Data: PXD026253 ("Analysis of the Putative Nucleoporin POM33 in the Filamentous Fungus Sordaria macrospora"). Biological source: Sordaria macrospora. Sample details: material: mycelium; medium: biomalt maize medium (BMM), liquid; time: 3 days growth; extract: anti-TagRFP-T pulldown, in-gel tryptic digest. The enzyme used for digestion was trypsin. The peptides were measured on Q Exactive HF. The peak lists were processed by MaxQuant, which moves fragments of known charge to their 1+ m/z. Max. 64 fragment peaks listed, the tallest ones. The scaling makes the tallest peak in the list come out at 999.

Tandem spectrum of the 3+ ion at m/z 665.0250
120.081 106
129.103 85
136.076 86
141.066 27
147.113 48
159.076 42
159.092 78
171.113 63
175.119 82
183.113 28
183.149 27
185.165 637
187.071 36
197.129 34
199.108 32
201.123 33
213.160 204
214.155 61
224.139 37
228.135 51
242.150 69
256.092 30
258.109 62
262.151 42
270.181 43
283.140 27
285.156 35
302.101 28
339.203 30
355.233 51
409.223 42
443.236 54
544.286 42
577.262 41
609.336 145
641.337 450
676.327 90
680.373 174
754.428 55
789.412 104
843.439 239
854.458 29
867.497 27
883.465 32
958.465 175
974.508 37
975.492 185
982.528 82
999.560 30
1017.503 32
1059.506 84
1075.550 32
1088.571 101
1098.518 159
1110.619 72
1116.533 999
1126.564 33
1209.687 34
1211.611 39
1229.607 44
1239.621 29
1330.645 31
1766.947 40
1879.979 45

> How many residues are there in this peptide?
Residues: 20.

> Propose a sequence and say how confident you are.
INGVDADVVKDIIPTGPGGR [high, 99%]

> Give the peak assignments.
y1 at 175.119 | y5 at 443.236 | y6 at 544.286 | y7 at 641.337 | y8 at 754.428 | y9 at 867.497 | y10 at 982.528 | y11 at 1110.619 | y12 at 1209.687 | y19 at 1879.979 | b2 at 228.135 | b3 at 285.156 | b9 at 883.465 | b11 at 1126.564

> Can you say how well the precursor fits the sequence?
The mass error is -5.4 ppm, as the calculated m/z is 665.0286.

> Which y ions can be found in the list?
y1, y5, y6, y7, y8, y9, y10, y11, y12 and y19.